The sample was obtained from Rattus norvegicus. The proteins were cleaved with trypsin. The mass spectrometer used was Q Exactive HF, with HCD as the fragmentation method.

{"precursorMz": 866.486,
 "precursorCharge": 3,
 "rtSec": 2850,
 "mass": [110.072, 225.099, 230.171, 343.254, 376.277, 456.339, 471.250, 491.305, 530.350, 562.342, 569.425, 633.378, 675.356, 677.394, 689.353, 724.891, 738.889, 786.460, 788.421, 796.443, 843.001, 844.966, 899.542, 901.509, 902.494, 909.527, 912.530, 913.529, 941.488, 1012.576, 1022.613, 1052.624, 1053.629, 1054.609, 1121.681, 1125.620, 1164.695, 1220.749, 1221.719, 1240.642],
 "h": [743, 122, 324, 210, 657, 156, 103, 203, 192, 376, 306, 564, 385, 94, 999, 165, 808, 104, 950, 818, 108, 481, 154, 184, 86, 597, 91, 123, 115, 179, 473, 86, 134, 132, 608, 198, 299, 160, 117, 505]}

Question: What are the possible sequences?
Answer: [TMT6plex]-LSGPNNEAIDHVVILYAADK[TMT6plex] (prob. 0.99)

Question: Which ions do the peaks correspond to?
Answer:
  110.072 imm(H)
  230.171 tag ion
  343.254 b1
  376.277 y1
  491.305 y2
  562.342 y3
  633.378 y4
  689.353 b11++
  738.889 b12++
  788.421 b13++
  796.443 y5
  844.966 b14++
  901.509 b15++
  909.527 y6
  941.488 b7
  1022.613 y7
  1121.681 y8
  1125.620 b9
  1220.749 y9
  1240.642 b10

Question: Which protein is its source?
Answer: Coxsackie virus and adenovirus receptor-like 1 (Cxadrl1, G3V9H2), residues 60 to 79.